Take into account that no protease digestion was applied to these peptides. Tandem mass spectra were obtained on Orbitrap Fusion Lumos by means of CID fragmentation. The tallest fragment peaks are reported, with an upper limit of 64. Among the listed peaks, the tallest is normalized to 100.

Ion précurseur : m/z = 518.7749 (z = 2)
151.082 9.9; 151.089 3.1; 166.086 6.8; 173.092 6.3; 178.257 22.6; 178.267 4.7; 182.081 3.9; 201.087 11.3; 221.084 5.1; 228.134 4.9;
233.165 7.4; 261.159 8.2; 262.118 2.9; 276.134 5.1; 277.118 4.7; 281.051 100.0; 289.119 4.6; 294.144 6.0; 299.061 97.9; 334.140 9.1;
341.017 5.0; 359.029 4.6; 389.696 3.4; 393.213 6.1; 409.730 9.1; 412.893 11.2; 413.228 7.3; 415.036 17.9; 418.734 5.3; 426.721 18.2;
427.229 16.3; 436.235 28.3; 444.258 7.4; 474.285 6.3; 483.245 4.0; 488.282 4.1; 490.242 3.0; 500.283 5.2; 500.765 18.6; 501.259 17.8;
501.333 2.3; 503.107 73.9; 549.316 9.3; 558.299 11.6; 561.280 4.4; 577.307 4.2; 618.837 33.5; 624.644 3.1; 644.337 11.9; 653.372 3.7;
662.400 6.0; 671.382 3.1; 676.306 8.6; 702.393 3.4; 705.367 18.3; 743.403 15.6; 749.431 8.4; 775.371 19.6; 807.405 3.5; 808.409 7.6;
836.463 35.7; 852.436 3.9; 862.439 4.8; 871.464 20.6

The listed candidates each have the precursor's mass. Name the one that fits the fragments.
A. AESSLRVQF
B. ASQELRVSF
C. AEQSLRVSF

The answer is A. b and y ions matched in the spectrum: 13 for A, 3 for B and 6 for C.

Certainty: 0.99
Annotation:
ion	m/z
y_1	166.09
a_2	173.09
b_2	201.09
y_2-H2O	276.13
y_2-NH3	277.12
y_2	294.14
y_3	393.21
y_7-H2O 2+	409.73
y_7 2+	418.73
b_8-H2O 2+	427.23
b_8 2+	436.24
y_4	549.32
b_6	644.34
y_5	662.40
b_7	743.40
y_6	749.43
y_7	836.46
b_8	871.46
Probably mixed in: DAFFNPATR, charge 2, m/z 519.75; its peaks: b_3 334.14, y_4 444.26, y_5 558.30, y_6 705.37, y_7 852.44